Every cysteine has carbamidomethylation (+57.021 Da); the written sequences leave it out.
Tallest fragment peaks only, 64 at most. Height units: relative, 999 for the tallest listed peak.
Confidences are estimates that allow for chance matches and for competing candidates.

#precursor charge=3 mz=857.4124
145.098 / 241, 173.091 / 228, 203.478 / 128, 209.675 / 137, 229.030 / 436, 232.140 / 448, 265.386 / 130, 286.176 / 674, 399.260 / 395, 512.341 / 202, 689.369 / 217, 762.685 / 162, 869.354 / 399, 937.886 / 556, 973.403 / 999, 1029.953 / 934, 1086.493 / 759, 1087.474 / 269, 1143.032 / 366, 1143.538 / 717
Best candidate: TAILLLAHGSRDEVNETCGEGDGR (confidence 90%)
Modifications: only the fixed ones; Formula: C104H172N34O40S; Backbone bonds with an ion: 9 of 23; Source protein: Arf-GAP with GTPase, ANK repeat and PH domain-containing protein 1 (AGAP1, Q9UPQ3); Location: 747-770; Neutral mass: 2569.215 Da; Order not fixed by the main ion series: T1-A2, G9-E13, V14-D22, G23-R24
Fragment ions:
y(18)++ 973.403
y(19)++ 1029.953
y(20)++ 1086.493
y(21)++ isotope 1143.538
b(3) 286.176
y(17)++ 937.886
y(2) 232.140
y(16)++ 869.354
b(4) 399.260
y(21)++ 1143.032
a(2) 145.098
b(2) 173.091
b(13)++ 689.369
b(5) 512.341

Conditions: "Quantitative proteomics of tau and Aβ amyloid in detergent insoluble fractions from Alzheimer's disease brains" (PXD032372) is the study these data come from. Derived from Homo sapiens. Conditions of this sample: material: frontal cortex; clinical group: Alzheimer's disease. For digestion, trypsin was used. MS2 spectra: HCD, acquired on Orbitrap Eclipse.